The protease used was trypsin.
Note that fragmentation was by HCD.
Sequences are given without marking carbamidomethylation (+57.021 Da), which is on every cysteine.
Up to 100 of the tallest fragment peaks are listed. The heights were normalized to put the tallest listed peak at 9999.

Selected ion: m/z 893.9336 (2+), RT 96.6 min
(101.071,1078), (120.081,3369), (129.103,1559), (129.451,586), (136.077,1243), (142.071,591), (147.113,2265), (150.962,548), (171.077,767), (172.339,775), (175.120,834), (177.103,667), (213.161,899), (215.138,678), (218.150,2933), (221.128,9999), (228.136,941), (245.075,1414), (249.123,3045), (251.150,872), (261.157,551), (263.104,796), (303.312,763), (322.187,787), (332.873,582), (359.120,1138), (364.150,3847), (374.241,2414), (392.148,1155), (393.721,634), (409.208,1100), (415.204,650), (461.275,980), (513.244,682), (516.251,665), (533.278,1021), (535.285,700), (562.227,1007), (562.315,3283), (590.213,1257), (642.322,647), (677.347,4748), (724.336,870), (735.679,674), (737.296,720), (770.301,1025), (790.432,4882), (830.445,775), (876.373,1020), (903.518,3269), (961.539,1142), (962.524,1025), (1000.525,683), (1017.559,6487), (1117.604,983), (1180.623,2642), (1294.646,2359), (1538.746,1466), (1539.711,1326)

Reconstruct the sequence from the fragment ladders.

The precursor's neutral mass is 1785.853 Da, given m/z 893.9336 and charge 2+.

Series: y; read from: C-terminus; start: water plus a proton (19.018):
y1 147.113: +128.095 = K
y2 218.150: +71.037 = A
y(n) 374.241: +156.091 = possibly R, or G + V
y(n) 461.275: +87.034 = S
y(n) 562.315: +101.040 = T
y(n) 677.347: +115.032 = D
y(n) 790.432: +113.085 = L/I
y(n) 903.518: +113.086 = L/I
y(n) 1017.559: +114.041 = N
y(n) 1180.623: +163.064 = Y
y(n) 1538.746: +358.123 = an open gap
Intact peptide (MH+) less the final y ion: 248.11 = possibly F + T

The b ions, taken from the N-terminus, build up from a proton (1.007):
b2 249.123: +248.116 = possibly F + T
b3 364.150: +115.027 = D
b(n) 770.301: +406.151 = an open gap

Across the two ladders, b 364.150 to the complement of y 1180.623: 243.09 = possibly D + Q, or E + N, or G + W

What the steps support is (248.116 Da)D(243.09 Da)YNLLDTS(156.091 Da)AK; they leave the rest open. Leu and Ile weigh the same, so both are written L.

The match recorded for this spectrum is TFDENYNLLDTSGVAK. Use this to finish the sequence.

The gap of 248.116 is TF, calculated 248.116.
The gap of 243.09 is EN, calculated 243.086.
The gap of 156.091 is GV, calculated 156.090.
Whole peptide: calculated 1785.842 Da, measured 1785.853.

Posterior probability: 99%
Assigned peaks: y1 (147.11), y2 (218.15), y4 (374.24), y5 (461.28), y6 (562.32), y7 (677.35), y8 (790.43), y9 (903.52), y10 (1017.56), y11 (1180.62), y14 (1538.75), b2 (249.12), b3 (364.15), b6 (770.30), y1-H2O (129.10), y10-NH3 (1000.53), b5-NH3 (590.21), a2 (221.13), internal NL (228.14), internal DE (245.08), internal FD (263.10), internal DEN (359.12), internal FDE (392.15), F immonium (120.08), Y immonium (136.08)